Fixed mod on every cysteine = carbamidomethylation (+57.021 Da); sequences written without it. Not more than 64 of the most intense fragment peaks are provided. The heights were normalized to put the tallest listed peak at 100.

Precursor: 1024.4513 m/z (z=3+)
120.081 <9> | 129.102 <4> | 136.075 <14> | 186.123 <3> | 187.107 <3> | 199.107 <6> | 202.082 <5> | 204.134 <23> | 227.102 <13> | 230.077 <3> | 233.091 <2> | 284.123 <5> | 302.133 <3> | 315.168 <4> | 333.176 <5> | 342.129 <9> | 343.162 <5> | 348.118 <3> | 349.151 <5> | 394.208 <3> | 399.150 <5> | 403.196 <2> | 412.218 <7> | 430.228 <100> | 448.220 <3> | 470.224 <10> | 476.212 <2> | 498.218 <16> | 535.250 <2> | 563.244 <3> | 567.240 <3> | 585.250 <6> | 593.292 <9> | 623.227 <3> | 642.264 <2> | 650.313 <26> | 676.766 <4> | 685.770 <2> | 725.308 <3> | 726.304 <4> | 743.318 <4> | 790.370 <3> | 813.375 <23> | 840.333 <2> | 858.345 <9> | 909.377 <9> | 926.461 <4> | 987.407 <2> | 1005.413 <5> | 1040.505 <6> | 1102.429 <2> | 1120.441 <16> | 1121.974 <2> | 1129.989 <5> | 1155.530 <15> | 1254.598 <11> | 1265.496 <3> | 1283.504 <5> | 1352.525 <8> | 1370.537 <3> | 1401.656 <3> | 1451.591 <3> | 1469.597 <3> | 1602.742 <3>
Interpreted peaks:
204.13: y_2+
333.18: y_3+
430.23: y_4+
593.29: y_5+
650.31: y_6+
813.38: y_7+
926.46: y_8+
1040.51: y_9+
1155.53: y_10+
1254.60: y_11+
1401.66: y_12+
1602.74: y_14+
227.10: b_2+
342.13: b_3+
399.15: b_4+
498.22: b_5+
585.25: b_6+
743.32: b_8+
858.35: b_9+
1005.41: b_10+
1120.44: b_11+
1283.50: b_12+
1370.54: b_13+
1469.60: b_14+
129.10: y_1-H2O+
186.12: y_2-H2O+
187.11: y_2-NH3+
315.17: y_3-H2O+
412.22: y_4-H2O+
567.24: b_6-H2O+
725.31: b_8-H2O+
840.33: b_9-H2O+
987.41: b_10-H2O+
1102.43: b_11-H2O+
1265.50: b_12-H2O+
1352.53: b_13-H2O+
1451.59: b_14-H2O+
199.11: a_2+
470.22: a_5+
202.08: internal SN
230.08: internal DN
284.12: internal PEG
343.16: internal DNL
349.15: internal SNF
448.22: internal VSNF
476.21: internal NFVD
120.08: F immonium
136.08: Y immonium
Hits:
1. PEDGVSGTDFDYSVSNFVDNLYGYPEGK [99%]
Molecular formula: C137H191N31O50; Calculated mass: 3070.3356 Da; Mass error: -1.2 ppm; Cleavages seen: 23 of 27; Organism: Homo sapiens; Measured neutral mass: 3070.332 Da

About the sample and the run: Taxon: Homo sapiens. Fragmentation was done with HCD.